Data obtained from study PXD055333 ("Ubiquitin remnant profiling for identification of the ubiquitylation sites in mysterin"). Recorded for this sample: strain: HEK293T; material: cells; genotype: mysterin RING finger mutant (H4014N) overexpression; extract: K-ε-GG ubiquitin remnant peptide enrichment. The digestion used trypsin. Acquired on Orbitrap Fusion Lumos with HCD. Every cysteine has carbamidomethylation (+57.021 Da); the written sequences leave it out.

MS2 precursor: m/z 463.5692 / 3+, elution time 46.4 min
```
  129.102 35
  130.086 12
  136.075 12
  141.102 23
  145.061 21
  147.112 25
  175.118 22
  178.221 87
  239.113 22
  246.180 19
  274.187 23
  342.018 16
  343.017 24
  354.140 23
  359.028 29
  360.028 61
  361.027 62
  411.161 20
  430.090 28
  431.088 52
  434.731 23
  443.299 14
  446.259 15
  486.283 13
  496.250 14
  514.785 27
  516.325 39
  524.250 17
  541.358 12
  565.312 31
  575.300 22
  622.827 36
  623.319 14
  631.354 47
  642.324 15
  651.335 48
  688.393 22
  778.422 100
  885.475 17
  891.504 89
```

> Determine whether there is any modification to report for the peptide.
Yes; a diglycine remnant of ubiquitin on K9.

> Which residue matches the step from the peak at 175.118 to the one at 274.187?
It works out to 99.069, which fits valine (V) (residue mass 99.068).

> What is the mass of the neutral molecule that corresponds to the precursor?
The m/z less the proton mass (1.00728), all multiplied by 3, is 1387.686 Da.

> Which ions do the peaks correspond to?
  175.118 y1 +R
  274.187 y2 +V
  516.325 y3 +K(+114.04)
  631.354 y4 +D
  778.422 y5 +F
  891.504 y6 +L
  446.259 y6++
  514.785 y7++ +H
  565.312 y8++ +T
  622.827 y9++ +D
  651.335 y10++ +G
  145.061 b2 +SG
  642.324 y10-H2O++
  239.113 internal TH
  354.140 internal DTH
  411.161 internal GDTH

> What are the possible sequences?
SGDTHLFDK(+114.04)VR [secure]